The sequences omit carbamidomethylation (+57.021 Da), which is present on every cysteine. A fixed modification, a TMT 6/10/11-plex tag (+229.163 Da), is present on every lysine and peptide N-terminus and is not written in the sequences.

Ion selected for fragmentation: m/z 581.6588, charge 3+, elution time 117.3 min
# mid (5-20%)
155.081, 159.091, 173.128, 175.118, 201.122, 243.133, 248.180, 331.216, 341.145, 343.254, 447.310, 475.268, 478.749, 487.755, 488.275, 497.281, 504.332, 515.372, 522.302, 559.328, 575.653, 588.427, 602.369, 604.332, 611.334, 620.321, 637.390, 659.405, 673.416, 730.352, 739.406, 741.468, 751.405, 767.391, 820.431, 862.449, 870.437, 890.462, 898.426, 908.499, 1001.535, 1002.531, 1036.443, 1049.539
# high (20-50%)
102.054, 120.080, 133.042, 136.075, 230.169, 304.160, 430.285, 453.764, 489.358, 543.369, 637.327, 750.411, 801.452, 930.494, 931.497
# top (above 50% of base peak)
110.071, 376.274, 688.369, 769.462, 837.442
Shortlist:
1. ISLPEHSIDFISR | near certain
Mods: only the fixed ones
Formula: C76[13C]4H128N19[15N]O23
Error: -1.1 ppm
Intensity explained: 42%
Bonds covered: 9 of 12
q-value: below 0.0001
From protein: AB hydrolase-1 domain-containing protein (SERHL2, A0ABI7YL03)
Location: 208-220
Species: Felis catus
Stretches of unproven order: P4-E5, F10-S12
Matched peaks: y1 175.118, y4 522.302, y5 637.327, y6 750.411, y7 837.442, y8²⁺ 487.755, b1 343.254, b2 430.285, b3 543.369, b5 769.462, b6²⁺ 453.764, b7²⁺ 497.281, b9²⁺ 611.334, y8-H2O²⁺ 478.749, b7-H2O²⁺ 488.275, a3 515.372, a5 741.468, prec-H2O³⁺ 575.653, imm. E 102.054, imm. H 110.071, imm. F 120.080, cleaved tag 230.169

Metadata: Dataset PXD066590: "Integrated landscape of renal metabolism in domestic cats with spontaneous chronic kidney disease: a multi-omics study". Biological source: Felis catus. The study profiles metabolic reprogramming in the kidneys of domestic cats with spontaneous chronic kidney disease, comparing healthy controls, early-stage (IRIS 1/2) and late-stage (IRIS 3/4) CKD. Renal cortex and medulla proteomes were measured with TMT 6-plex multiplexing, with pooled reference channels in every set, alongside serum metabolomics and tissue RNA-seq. Conditions of this sample: material: kidney cortex. Proteins were digested with trypsin. Run on Orbitrap Fusion Lumos.